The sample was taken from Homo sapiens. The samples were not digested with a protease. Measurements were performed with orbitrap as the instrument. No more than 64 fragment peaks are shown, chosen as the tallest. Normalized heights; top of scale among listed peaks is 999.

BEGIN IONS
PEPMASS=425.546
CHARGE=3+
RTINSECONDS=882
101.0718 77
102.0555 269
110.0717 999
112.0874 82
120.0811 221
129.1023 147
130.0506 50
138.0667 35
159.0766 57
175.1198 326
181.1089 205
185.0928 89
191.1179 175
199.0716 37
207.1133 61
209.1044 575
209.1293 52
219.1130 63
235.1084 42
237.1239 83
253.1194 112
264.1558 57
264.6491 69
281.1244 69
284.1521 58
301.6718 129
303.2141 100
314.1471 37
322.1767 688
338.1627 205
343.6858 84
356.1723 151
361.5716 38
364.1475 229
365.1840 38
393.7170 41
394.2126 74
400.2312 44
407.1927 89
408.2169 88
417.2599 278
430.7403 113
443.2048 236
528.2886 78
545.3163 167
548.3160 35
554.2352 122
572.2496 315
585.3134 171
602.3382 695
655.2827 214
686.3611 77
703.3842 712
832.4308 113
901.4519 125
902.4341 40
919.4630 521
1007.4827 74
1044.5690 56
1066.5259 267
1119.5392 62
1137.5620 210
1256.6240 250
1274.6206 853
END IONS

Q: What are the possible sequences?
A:
1) HAFSETGQNKR (near certain)

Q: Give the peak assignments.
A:
ion	m/z
immonium H	110.0717
prec+	1274.6206
y6+	703.3842
y5+	602.3382
b2+	209.1044
y8+	919.4630
y1+	175.1198
b5+	572.2496
y3+	417.2599
immonium E	102.0555
y9+	1066.5259
b4+	443.2048
immonium F	120.0811
b6-H2O+	655.2827
y10+	1137.5620
b3-H2O+	338.1627
a2+	181.1089
internal AF-CO	191.1179
y5-NH3+	585.3134
y4+	545.3163
b3+	356.1723
y5++	301.6718
y8-H2O+	901.4519
b5-H2O+	554.2352
y7+	832.4308
y2+	303.2141
y6-NH3++	343.6858
immonium R-NH3	112.0874
y4-NH3+	528.2886
immonium Q	101.0718
y6-NH3+	686.3611
y4-NH3++	264.6491
internal AF	219.1130
y10-H2O+	1119.5392
internal FS-CO	207.1133
internal TG	159.0766
y3++	209.1293
y3-NH3+	400.2312
internal FS	235.1084
y8-NH3+	902.4341